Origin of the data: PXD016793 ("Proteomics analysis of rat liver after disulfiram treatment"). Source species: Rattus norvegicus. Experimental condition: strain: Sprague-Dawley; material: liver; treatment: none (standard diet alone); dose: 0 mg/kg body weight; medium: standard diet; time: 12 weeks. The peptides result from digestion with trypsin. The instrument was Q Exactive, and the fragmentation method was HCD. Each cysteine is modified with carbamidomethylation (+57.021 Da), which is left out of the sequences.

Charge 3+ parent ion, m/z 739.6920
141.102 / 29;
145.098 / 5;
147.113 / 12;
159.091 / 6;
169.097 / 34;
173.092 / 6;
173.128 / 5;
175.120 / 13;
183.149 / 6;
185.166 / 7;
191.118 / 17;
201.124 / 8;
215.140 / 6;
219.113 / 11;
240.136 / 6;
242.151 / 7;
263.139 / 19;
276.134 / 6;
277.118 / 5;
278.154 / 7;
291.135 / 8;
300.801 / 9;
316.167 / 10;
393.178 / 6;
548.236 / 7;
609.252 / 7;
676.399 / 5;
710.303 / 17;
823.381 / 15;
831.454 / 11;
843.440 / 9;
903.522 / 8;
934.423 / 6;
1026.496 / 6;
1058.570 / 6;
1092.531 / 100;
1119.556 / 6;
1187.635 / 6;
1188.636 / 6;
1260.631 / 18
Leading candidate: IKENMQVFEFQLTSEDMK (0.90)
PTMs: none; Monoisotopic mass: 2216.0493 Da; Backbone bonds with an ion: 8 of 17; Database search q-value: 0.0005; Order not fixed by the main ion series: I1-V7, F8-E9, F10-Q11, S14-E15
Marked peaks: 147.113: y1 | 278.154: y2 | 393.178: y3 | 609.252: y5 | 710.303: y6 | 823.381: y7 | 843.440: b7 | 934.423: y8-NH3 | 1119.556: b9